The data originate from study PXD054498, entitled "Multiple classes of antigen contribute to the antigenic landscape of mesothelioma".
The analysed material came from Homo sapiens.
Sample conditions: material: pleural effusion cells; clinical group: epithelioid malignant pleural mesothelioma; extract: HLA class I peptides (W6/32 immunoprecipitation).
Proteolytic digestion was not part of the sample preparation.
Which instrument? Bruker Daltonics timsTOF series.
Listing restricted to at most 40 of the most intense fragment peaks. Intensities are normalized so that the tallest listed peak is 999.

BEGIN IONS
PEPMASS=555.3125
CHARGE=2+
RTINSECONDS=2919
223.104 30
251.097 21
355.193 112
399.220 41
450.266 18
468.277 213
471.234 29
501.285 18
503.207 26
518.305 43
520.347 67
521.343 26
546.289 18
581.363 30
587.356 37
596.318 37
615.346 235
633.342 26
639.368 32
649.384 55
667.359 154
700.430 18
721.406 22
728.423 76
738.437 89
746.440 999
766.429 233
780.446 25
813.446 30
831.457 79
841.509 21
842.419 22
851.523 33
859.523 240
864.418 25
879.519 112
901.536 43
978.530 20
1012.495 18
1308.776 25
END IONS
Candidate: SYLPEKLFL 99%
Modified residues: none
Calculated mass: 1108.6168 Da
Backbone bonds with an ion: 6 of 8
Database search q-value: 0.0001
Organism: Homo sapiens
Order not fixed by the main ion series: S1-Y2, K6-L7
Fragment matches: 223.104: a2 | 251.097: b2 | 355.193: internal PEK | 468.277: internal LPEK | 520.347: y4 | 521.343: y4 13C | 615.346: internal PEKLF | 649.384: y5 | 728.423: y6-18 | 746.440: y6 | 813.446: b7-18 | 831.457: b7 | 841.509: y7-18 | 859.523: y7 | 978.530: b8